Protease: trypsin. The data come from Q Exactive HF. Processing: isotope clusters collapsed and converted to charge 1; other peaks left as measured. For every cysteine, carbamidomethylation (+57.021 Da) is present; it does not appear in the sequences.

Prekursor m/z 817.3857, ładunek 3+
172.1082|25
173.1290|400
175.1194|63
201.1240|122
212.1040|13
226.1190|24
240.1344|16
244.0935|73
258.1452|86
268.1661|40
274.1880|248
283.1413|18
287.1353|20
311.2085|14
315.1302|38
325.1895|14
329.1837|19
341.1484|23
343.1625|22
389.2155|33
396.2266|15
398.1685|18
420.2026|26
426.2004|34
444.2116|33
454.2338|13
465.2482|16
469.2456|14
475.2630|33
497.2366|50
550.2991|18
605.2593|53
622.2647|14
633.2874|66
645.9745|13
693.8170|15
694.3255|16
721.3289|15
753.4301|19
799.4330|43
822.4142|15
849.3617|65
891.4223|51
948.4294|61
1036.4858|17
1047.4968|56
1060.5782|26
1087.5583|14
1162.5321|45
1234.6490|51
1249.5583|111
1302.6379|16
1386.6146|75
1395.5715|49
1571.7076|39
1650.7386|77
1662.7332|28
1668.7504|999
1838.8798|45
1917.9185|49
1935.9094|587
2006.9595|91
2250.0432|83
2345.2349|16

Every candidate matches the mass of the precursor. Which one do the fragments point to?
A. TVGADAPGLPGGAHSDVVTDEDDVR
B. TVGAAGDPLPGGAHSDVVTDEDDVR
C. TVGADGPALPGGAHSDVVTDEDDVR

Select A (TVGADAPGLPGGAHSDVVTDEDDVR). Totals of matched b and y ions: 22 for A, 18 for B and 20 for C.

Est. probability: 99%
Annotated peaks:
m/z 173.1290: a(2)
m/z 175.1194: y(1)
m/z 201.1240: b(2)
m/z 212.1040: PGG internal
m/z 226.1190: APG internal
m/z 240.1344: b(3)-H2O
m/z 244.0935: GAD internal
m/z 258.1452: b(3)
m/z 268.1661: PGL internal
m/z 274.1880: y(2)
m/z 283.1413: PGGA internal
m/z 315.1302: GADA internal
m/z 325.1895: GLPG internal
m/z 329.1837: b(4)
m/z 341.1484: DAPG internal
m/z 343.1625: VGAD internal
m/z 389.2155: y(3)
m/z 420.2026: PGGAH internal
m/z 426.2004: b(5)-H2O
m/z 444.2116: b(5)
m/z 497.2366: b(6)-H2O
m/z 633.2874: y(5)
m/z 693.8170: y(12)++
m/z 849.3617: y(7)
m/z 891.4223: y(17)++
m/z 948.4294: y(8)
m/z 1047.4968: y(9)
m/z 1162.5321: y(10)
m/z 1249.5583: y(11)
m/z 1386.6146: y(12)
m/z 1571.7076: y(15)
m/z 1650.7386: y(16)-H2O
m/z 1668.7504: y(16)
m/z 1838.8798: y(18)
m/z 1917.9185: y(19)-H2O
m/z 1935.9094: y(19)
m/z 2006.9595: y(20)
m/z 2250.0432: y(23)